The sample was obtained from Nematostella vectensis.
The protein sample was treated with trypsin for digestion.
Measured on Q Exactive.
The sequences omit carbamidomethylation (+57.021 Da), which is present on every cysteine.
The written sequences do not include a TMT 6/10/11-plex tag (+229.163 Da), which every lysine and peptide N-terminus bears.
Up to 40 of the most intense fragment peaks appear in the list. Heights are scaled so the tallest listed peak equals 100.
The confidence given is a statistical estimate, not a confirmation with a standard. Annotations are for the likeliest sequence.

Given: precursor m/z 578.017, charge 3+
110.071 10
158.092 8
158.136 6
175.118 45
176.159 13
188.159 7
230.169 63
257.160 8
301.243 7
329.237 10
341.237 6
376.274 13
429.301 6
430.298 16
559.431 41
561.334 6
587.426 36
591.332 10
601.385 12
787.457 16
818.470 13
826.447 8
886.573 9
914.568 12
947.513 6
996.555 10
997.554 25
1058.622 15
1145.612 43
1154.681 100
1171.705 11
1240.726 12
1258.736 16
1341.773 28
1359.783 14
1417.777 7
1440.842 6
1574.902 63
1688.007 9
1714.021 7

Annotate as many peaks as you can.
| m/z | ion |
|---|---|
| 1154.681 | b7-NH3 |
| 230.169 | tag ion |
| 175.118 | y1 |
| 1145.612 | y11 |
| 559.431 | a1 |
| 587.426 | b1 |
| 1341.773 | b9-H2O |
| 1258.736 | b8 |
| 1058.622 | b6 |
| 1359.783 | b9 |
| 818.470 | y8 |
| 1240.726 | b8-H2O |
| 914.568 | b4 |
| 1171.705 | b7 |
| 886.573 | a4 |
| 158.092 | y1-NH3 |
| 257.160 | y2-NH3 |
| 947.513 | y9 |
| 1440.842 | b10-H2O |
| 561.334 | y5 |

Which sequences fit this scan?
KPTEGSLSTVVR
P(correct): 0.99

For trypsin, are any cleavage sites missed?
None.